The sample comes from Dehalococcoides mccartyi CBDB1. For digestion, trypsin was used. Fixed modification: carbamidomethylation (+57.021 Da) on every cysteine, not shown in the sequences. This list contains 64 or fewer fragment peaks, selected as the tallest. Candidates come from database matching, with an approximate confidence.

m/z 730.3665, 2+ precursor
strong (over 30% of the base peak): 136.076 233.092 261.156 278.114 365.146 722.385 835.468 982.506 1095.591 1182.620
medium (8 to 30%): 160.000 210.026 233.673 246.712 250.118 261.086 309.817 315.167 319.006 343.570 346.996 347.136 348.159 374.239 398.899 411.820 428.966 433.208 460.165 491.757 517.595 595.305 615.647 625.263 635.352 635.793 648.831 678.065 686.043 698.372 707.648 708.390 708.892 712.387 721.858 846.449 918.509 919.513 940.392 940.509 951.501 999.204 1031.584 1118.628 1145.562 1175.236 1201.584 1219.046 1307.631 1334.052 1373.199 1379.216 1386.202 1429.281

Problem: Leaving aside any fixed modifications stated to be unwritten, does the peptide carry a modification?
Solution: Yes, this peptide has oxidation on M5.

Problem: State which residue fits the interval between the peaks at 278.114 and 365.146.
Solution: The observed gap, 87.032, agrees with the residue mass of serine (S), 87.032.

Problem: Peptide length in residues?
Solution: It has 12 residues.

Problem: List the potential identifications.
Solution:
1) YNSLM(+15.99)LSNFINK (very high, 99%)

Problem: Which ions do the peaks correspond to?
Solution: 136.076 imm(Y), 250.118 a2, 261.086 b2-NH3, 261.156 y2, 278.114 b2, 315.167 int. NSL, 347.136 b3-H2O, 348.159 int. SLM(+15.99), 365.146 b3, 374.239 y3, 491.757 y8^2+, 625.263 b5, 635.352 y5, 648.831 y11^2+, 698.372 parent-CH4SO^2+, 721.858 parent-NH3^2+, 722.385 y6, 835.468 y7, 918.509 y8-CH4SO, 982.506 y8, 1031.584 y9-CH4SO, 1095.591 y9, 1118.628 y10-CH4SO, 1182.620 y10

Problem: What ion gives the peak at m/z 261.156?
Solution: Peak m/z 261.156 -> y2: the last 2 residues (NK), charge 1+.

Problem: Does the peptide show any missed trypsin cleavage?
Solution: Missed sites: 0.

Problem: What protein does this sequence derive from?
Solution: Small ribosomal subunit protein uS7 (rpsG, Q3ZZM7), residues 18 to 29.